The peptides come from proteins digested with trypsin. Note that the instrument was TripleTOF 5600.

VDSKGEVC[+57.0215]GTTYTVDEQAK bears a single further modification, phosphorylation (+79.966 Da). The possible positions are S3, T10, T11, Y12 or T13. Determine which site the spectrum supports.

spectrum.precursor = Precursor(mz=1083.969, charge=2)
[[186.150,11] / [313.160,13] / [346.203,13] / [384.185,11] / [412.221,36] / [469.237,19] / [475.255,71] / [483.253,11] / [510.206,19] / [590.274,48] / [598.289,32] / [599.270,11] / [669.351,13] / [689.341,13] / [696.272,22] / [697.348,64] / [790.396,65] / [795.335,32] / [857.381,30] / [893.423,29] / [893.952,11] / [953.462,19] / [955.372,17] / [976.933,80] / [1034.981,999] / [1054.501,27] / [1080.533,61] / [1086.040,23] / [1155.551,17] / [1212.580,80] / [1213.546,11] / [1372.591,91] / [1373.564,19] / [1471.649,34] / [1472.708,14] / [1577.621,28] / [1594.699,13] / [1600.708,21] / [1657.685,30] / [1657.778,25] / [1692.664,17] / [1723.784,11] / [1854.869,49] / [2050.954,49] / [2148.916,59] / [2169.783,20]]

S3, not T10, is consistent with y11 at 1212.580, y12 at 1372.591 and y13 at 1471.649. The ion evidence from y11 at 1212.580, y12 at 1372.591 and y13 at 1471.649 matches a modified S3 and not a modification on T11. What is seen for y11 at 1212.580, y12 at 1372.591 and y13 at 1471.649 fits S3 and does not fit Y12. The site is S3, that is, VDS[+79.9663]KGEVC[+57.0215]GTTYTVDEQAK.

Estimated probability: 99%
Ion assignments:
* 346.203 = y3
* 412.221 = b4-H3PO4
* 469.237 = b5-H3PO4
* 475.255 = y4
* 510.206 = b4
* 590.274 = y5
* 598.289 = b6-H3PO4
* 689.341 = y6
* 696.272 = b6
* 697.348 = b7-H3PO4
* 790.396 = y7
* 795.335 = b7
* 857.381 = b8-H3PO4
* 893.423 = y16++
* 953.462 = y8
* 955.372 = b8
* 976.933 = y17++
* 1034.981 = precursor-H3PO4++
* 1054.501 = y9
* 1155.551 = y10
* 1212.580 = y11
* 1372.591 = y12
* 1471.649 = y13
* 1594.699 = b15-H3PO4
* 1600.708 = y14
* 1692.664 = b15
* 1854.869 = y17-H3PO4